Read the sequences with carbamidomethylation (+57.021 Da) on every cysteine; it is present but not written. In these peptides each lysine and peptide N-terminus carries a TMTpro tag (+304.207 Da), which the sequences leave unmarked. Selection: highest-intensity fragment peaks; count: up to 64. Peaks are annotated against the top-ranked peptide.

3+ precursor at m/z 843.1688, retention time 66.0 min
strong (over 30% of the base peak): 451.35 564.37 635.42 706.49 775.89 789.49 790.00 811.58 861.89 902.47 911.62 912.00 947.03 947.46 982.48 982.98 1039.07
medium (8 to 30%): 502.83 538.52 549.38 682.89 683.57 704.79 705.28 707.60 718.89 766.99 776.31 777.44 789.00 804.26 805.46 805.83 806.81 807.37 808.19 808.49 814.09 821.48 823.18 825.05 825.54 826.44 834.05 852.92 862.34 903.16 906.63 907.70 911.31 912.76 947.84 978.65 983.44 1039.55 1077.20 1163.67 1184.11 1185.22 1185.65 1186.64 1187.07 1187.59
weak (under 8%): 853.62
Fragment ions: {"451.35": "y1 +K", "564.37": "y2 +L", "635.42": "y3 +A", "706.49": "y4 +A", "805.46": "y5 +V", "906.63": "y6 +T", "1163.67": "y9 +ADA", "683.57": "y11++ +SD", "808.49": "b2 +AK", "502.83": "b4++ +PV", "682.89": "b8++", "775.89": "b10++ +AD", "811.58": "b11++ +A", "861.89": "b12++ +T", "911.62": "b13++ +V", "947.03": "b14++ +A", "982.48": "b15++ +A", "1039.07": "b16++ +L", "902.47": "b13-H2O++", "707.60": "y4 M+1", "907.70": "y6 M+1"}
Sequence: AKPVASSDADATVAALK - 99%
Formula: C93[13C]21H194N22[15N]6O34; Calculated mass: 2526.4839 Da; Mass error: +0.3 ppm; Intensity explained: 47%; Protein: L-proline glycine betaine binding ABC transporter protein ProX (KY5_4464, A0A291QCY5); Residues: 112-128; Neutral mass: 2526.485 Da; Order not fixed by the main ion series: A1-K2, P3-V4, A5-S6, S7-D8, A9-D10

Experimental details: Sample origin: Streptomyces formicae. Conditions of this sample: material: whole-cell biomass; medium: SFM agar; time: 5 days growth. Proteolytic enzyme: trypsin. Run on Orbitrap Eclipse, fragmented with CID. Fragment m/z values are accurate only to about 0.5.